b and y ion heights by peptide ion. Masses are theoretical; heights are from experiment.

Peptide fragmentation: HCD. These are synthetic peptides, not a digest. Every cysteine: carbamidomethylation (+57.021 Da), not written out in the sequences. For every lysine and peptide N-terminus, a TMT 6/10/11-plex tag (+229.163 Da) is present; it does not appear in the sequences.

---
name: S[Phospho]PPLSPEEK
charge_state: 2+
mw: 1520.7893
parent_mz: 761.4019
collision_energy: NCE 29
mass: [376.276, 397.169, 505.318, 514.795, 563.321, 704.358, 731.414, 791.390, 818.446, 931.530, 1017.486, 1028.583, 1125.635, 1146.528]
abundance: [70, 999, 50, 10, 230, 30, 210, 10, 90, 20, 20, 70, 779, 10]
ann: ["y1", "b1", "y2", "y7++", "y8++", "b4", "y4", "b5", "y5", "y6", "b7", "y7", "y8", "b8"]

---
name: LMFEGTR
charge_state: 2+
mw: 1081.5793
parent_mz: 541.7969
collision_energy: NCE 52
mass: [175.119, 276.167, 333.188, 343.254, 462.231, 474.295, 609.299, 621.363, 740.340, 750.406]
abundance: [849, 60, 430, 999, 70, 889, 60, 260, 80, 90]
ann: ["y1", "y2", "y3", "b1", "y4", "b2", "y5", "b3", "y6", "b4"]

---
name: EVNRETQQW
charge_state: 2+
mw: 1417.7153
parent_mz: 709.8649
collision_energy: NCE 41
mass: [205.097, 333.156, 359.213, 364.716, 429.238, 458.281, 479.761, 543.791, 572.324, 607.820, 847.406, 958.516, 961.449, 1060.517, 1086.574]
abundance: [310, 90, 999, 200, 120, 589, 110, 170, 589, 150, 60, 130, 70, 509, 140]
ann: ["y1", "y2", "b1", "b4++", "b5++", "b2", "b6++", "b7++", "b3", "b8++", "y6", "b6", "y7", "y8", "b7"]

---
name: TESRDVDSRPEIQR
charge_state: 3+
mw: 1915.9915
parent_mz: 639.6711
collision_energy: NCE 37
mass: [175.119, 321.682, 331.218, 409.714, 416.262, 443.249, 460.260, 516.762, 547.292, 550.296, 607.810, 638.328, 642.357, 703.394, 729.376, 751.376, 807.918, 818.421, 871.947, 885.490, 917.489, 1032.516]
abundance: [110, 40, 20, 40, 50, 999, 40, 140, 10, 120, 20, 30, 160, 20, 50, 30, 20, 70, 70, 30, 10, 310]
ann: ["y1", "y5++", "b1", "b5++", "y3", "y7++", "b2", "b7++", "b3", "y9++", "y10++", "b9++", "y5", "b4", "y12++", "b11++", "b12++", "b5", "b13++", "y7", "b6", "b7"]

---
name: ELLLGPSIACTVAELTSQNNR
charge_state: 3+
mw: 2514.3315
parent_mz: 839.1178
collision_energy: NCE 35
mass: [175.119, 289.162, 359.213, 403.205, 472.297, 531.263, 585.381, 618.295, 698.465, 719.343, 755.486, 832.427, 939.571, 961.470, 1032.507, 1052.655, 1123.692, 1131.575, 1232.623, 1384.771, 1392.654, 1463.691]
abundance: [290, 100, 90, 160, 200, 150, 509, 450, 999, 659, 809, 470, 559, 579, 959, 210, 360, 210, 180, 70, 180, 100]
ann: ["y1", "y2", "b1", "y3", "b2", "y4", "b3", "y5", "b4", "y6", "b5", "y7", "b7", "y8", "y9", "b8", "b9", "y10", "y11", "b11", "y12", "y13"]

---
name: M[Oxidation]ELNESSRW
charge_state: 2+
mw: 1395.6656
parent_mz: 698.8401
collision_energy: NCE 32
mass: [205.097, 361.198, 377.206, 448.230, 506.248, 535.262, 596.795, 619.332, 664.305, 733.375, 778.348, 862.418, 891.432, 949.450, 1020.474, 1036.482]
abundance: [274, 98, 215, 137, 235, 999, 431, 215, 215, 235, 294, 470, 783, 215, 842, 157]
ann: ["y1", "y2", "b1", "y3", "b2", "y4", "b8++", "b3", "y5", "b4", "y6", "b5", "y7", "b6", "y8", "b7"]

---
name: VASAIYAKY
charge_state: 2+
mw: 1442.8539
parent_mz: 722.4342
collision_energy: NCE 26
mass: [329.239, 400.276, 487.308, 539.339, 558.345, 610.376, 631.897, 671.429, 773.440, 834.492, 886.524, 905.529, 957.561, 1044.593, 1115.630]
abundance: [519, 310, 160, 190, 290, 330, 999, 430, 539, 280, 340, 200, 260, 460, 839]
ann: ["b1", "b2", "b3", "y2", "b4", "y3", "b8++", "b5", "y4", "b6", "y5", "b7", "y6", "y7", "y8"]

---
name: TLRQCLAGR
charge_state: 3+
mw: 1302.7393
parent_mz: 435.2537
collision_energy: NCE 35
mass: [175.119, 208.634, 232.140, 288.650, 300.705, 303.178, 331.218, 352.679, 364.734, 416.262, 444.302, 444.750, 501.292, 536.810, 565.321, 576.292, 600.403, 704.351, 973.536]
abundance: [609, 20, 290, 50, 539, 999, 340, 30, 170, 609, 350, 430, 280, 370, 410, 340, 60, 190, 20]
ann: ["y1", "y4++", "y2", "y5++", "b3++", "y3", "b1", "y6++", "b4++", "y4", "b2", "b5++", "b6++", "b7++", "b8++", "y5", "b3", "y6", "y8"]

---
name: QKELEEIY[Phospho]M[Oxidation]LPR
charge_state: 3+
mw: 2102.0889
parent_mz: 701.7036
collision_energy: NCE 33
mass: [175.119, 272.172, 358.229, 385.256, 422.768, 479.310, 543.832, 608.353, 664.895, 775.321, 786.410, 859.927, 873.441, 888.405, 916.469, 964.996, 1259.574]
abundance: [270, 839, 210, 100, 869, 629, 999, 829, 629, 90, 440, 370, 80, 90, 200, 210, 70]
ann: ["y1", "y2", "b1", "y3", "b3++", "b4++", "b5++", "b6++", "b7++", "y5", "b8++", "b9++", "y11++", "y6", "b10++", "b11++", "y9"]

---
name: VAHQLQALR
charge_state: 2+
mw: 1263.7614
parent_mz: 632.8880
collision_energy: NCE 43
mass: [175.119, 288.203, 329.239, 333.200, 359.240, 389.742, 400.276, 433.254, 453.772, 487.299, 489.290, 537.335, 545.832, 600.383, 665.393, 728.441, 778.477, 865.500, 906.536, 936.537, 977.573]
abundance: [669, 80, 569, 999, 110, 280, 519, 30, 220, 100, 70, 639, 10, 150, 310, 160, 110, 160, 80, 300, 30]
ann: ["y1", "y2", "b1", "b4++", "y3", "b5++", "b2", "y7++", "b6++", "y4", "b7++", "b3", "b8++", "y5", "b4", "y6", "b5", "y7", "b6", "y8", "b7"]